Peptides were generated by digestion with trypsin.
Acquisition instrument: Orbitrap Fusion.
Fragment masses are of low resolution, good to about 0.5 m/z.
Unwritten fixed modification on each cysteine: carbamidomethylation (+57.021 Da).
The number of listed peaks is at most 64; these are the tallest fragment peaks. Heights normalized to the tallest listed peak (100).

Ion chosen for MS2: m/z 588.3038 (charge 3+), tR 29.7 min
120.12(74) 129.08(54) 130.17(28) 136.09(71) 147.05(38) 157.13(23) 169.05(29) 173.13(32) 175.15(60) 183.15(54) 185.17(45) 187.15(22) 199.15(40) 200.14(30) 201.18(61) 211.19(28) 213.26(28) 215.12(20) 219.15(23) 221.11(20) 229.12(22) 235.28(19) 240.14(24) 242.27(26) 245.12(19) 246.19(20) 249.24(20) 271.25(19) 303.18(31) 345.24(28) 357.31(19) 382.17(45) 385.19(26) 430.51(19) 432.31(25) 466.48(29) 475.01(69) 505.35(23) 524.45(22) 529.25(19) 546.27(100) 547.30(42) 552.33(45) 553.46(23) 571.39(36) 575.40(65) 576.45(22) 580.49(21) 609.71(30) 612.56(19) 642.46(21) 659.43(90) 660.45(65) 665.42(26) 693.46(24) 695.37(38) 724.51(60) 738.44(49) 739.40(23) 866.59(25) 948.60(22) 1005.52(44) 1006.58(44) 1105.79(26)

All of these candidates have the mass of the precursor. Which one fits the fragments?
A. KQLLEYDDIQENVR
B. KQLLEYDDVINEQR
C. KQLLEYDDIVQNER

Select B (KQLLEYDDVINEQR).

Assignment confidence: confident, 99%
Fragment annotation:
546.27	y4
659.43	y5
136.09	Y immonium
175.15	y1
129.08	b2(2+)
1005.52	b8
547.30	y4 isotope
303.18	y2
609.71	b10(2+)
242.27	b4(2+)
432.31	y3
240.14	b2-NH3
157.13	y1-H2O
229.12	a2
529.25	y4-NH3